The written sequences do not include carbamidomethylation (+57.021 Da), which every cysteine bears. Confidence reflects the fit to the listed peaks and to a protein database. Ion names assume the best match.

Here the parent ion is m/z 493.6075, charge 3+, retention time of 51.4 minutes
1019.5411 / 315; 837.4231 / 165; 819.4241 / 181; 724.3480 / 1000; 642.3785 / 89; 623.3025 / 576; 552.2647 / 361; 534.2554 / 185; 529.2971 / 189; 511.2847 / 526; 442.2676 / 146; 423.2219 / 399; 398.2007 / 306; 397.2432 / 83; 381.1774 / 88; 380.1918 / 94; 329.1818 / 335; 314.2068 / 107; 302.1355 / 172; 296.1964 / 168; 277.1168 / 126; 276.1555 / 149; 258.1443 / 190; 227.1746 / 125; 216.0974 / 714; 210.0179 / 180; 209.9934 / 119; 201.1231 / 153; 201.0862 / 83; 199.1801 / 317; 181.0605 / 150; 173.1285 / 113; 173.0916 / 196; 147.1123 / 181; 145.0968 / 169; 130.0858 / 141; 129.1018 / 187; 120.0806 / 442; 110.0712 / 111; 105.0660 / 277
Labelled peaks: 724.3480: y6; 216.0974: b2; 623.3025: y5; 511.2847: b5-H2O; 120.0806: imm(F); 423.2219: y3; 552.2647: y4; 329.1818: b3; 199.1801: internal II-CO; 1019.5411: y9-H2O; 173.0916: internal TA; 258.1443: y2-H2O; 529.2971: b5; 129.1018: y1-H2O; 534.2554: y4-H2O; 819.4241: y7-H2O; 147.1123: y1; 302.1355: internal TAE; 145.0968: internal TA-CO; 296.1964: internal IIS-H2O; 837.4231: y7; 201.1231: internal IS; 276.1555: y2; 442.2676: b4; 130.0858: y1-NH3; 277.1168: internal EF; 227.1746: internal II; 173.1285: internal IS-CO; 314.2068: internal IIS; 642.3785: b6; 201.0862: internal AE
Ranked matches:
#1 SQIISLLTAEFEK (99%)
Modified residues: none; Calculated monoisotopic mass: 1477.8028 Da; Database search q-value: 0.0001; From protein: Proteasome/cyclosome repeat-containing protein (TGGT1_263060, S7UY70); Observed mass: 1477.801 Da; Residues whose order the peaks leave open: S1-Q2

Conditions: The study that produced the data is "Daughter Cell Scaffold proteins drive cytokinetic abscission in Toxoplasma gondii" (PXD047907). Source species: Toxoplasma gondii GT1. Tachyzoite lysates immunoprecipitated with anti-HA (Protein A beads); inputs urea/trypsin digested, IPs digested with iST kit (Trypsin/LysC); nanoLC C18 90 min gradient on Q Exactive HF, DDA top20 HCD. Conditions of this sample: material: tachyzoites. Cleaved with trypsin.